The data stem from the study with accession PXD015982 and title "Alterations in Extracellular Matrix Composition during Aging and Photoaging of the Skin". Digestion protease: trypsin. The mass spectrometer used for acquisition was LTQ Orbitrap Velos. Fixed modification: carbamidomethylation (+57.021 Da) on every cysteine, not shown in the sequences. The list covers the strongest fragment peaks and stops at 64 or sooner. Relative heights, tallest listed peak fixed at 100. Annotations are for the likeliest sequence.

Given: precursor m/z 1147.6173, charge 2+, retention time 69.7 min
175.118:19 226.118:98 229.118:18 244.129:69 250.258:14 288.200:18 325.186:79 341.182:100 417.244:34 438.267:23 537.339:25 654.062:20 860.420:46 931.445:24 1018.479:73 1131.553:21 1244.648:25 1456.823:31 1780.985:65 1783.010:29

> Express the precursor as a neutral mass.
That works out to 2293.220 Da: (m/z − 1.00728) × 2.

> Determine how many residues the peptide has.
A total of 22 residues.

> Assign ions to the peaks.
* 175.118 = y1 +R
* 288.200 = y2 +I
* 417.244 = y3 +E
* 860.420 = y8
* 931.445 = y9 +A
* 1018.479 = y10 +S
* 1131.553 = y11 +I
* 1244.648 = y12 +L
* 1780.985 = y17
* 229.118 = b2 +VE
* 226.118 = int. PQ
* 325.186 = int. VPQ
* 438.267 = int. PQVL
* 537.339 = int. PQVLV

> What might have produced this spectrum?
#1 VEEGVPQVLVLISAGPSSDEIR (99%)